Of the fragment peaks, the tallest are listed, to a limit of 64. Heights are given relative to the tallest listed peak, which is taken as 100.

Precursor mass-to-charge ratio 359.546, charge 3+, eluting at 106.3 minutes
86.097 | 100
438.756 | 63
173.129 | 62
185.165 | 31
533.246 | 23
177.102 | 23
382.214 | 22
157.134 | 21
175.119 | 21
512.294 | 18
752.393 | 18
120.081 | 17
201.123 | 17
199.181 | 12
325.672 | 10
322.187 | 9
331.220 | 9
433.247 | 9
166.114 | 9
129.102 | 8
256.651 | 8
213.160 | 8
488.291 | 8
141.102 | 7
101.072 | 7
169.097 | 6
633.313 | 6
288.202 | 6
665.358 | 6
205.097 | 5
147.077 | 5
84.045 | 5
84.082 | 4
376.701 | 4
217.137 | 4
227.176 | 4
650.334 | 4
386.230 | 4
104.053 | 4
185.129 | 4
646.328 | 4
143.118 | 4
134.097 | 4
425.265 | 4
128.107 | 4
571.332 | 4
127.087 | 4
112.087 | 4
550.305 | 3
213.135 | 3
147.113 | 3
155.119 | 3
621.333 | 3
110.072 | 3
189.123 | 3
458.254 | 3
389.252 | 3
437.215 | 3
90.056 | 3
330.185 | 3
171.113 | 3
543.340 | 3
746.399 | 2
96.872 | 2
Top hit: TVIIGFDRR 99%
Modifications: none
Calculated mass: 1075.6138 Da
Intensity explained: 64%
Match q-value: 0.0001
Observed mass: 1075.616 Da
Fragment assignments: Imm-L/I (86.097) | Imm-R-17 (112.087) | Imm-F (120.081) | internal IG-28 (143.118) | y2^2 (166.114) | internal IG (171.113) | a2 (173.129) | y1 (175.119) | internal GF-28 (177.102) | internal VI-28 (185.165) | internal II-28 (199.181) | b2 (201.123) | internal GF (205.097) | internal VI (213.160) | internal II (227.176) | y5^2 (325.672) | y2 (331.220) | y6^2 (382.214) | y7^2 (438.756) | y8^2 (488.291) | y5-17 (633.313) | y5 (650.334)

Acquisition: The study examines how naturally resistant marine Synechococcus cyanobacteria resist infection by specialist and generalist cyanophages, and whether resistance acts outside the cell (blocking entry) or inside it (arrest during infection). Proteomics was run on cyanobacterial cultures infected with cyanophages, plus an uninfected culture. Sample details: organism: Synechococcus; treatment: cyanophage infection. Proteins were cut into peptides with trypsin. Setup: Q Exactive, HCD.